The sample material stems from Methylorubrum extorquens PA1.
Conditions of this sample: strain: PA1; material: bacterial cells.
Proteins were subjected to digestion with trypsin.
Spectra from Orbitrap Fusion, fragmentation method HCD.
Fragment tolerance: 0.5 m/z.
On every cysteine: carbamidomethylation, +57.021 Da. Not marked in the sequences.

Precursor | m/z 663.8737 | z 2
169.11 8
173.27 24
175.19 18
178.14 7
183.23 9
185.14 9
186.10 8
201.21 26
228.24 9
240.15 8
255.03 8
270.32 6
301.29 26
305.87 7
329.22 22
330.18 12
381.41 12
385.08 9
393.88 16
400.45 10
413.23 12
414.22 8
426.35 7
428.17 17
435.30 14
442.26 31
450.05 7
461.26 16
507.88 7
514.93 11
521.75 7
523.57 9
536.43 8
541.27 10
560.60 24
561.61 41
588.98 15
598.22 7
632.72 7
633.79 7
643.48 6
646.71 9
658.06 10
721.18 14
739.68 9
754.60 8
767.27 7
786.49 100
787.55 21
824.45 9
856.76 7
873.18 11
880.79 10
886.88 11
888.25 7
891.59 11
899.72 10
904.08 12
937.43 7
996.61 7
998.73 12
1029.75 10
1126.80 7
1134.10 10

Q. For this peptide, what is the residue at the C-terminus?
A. Residue: arginine (R).

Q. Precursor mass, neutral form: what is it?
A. Mass (neutral) 1325.733 Da, computed as (m/z − 1.00728) × 2.

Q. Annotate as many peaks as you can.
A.
175.19,y1
461.26,y5
786.49,y8
393.88,y8^2
998.73,y10
1126.80,y12
201.21,b2
329.22,b4
541.27,b6
183.23,b2-H2O
240.15,b3-H2O
173.27,a2
301.29,a4
996.61,a11
787.55,y8 M+1

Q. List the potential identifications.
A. VTGAVIPEVGTAGR [99%]

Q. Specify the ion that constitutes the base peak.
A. The ion y8 gives the peak at m/z 786.49; it corresponds to the last 8 residues (PEVGTAGR), charge 1+.